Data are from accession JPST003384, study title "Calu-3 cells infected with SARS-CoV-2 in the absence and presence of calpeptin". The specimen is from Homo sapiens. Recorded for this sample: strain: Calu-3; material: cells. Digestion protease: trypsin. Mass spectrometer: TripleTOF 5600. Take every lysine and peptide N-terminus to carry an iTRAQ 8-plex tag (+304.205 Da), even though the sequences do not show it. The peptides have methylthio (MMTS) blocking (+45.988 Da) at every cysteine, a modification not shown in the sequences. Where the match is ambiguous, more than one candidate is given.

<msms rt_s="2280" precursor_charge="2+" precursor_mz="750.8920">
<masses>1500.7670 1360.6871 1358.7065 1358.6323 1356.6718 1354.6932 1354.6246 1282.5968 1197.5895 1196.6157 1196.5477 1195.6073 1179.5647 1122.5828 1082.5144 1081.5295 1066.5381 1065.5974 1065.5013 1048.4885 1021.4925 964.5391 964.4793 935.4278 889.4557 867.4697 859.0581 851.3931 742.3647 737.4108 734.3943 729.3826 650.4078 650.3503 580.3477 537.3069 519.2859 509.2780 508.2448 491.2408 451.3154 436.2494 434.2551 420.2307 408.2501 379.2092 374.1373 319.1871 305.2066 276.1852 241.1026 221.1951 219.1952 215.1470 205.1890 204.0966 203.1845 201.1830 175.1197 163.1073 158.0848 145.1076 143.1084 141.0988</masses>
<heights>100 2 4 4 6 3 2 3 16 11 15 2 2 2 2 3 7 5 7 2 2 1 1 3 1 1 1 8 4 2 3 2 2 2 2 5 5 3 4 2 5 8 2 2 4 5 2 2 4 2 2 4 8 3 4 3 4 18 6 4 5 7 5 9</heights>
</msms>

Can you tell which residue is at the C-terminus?
R = arginine.

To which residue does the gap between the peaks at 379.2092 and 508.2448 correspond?
The gap is 129.0356, which matches glutamate (E), residue mass 129.0426.

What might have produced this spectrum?
MTISQQEFGR
Estimated confidence: secure

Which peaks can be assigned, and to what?
175.1197 is y(1), 379.2092 is y(3), 408.2501 is a(1), 436.2494 is b(1), 508.2448 is y(4), 519.2859 is b(2)-H2O, 537.3069 is b(2), 737.4108 is b(4), 742.3647 is precursor-NH3++, 851.3931 is y(7), 964.4793 is y(8), 1048.4885 is y(9)-NH3, 1122.5828 is b(7), 1500.7670 is precursor

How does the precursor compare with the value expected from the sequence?
Using the theoretical m/z of 750.8927, one obtains an error of -1.0 ppm.

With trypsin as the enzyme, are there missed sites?
Count: 0.

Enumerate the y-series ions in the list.
y1, y3, y4, y7 and y8.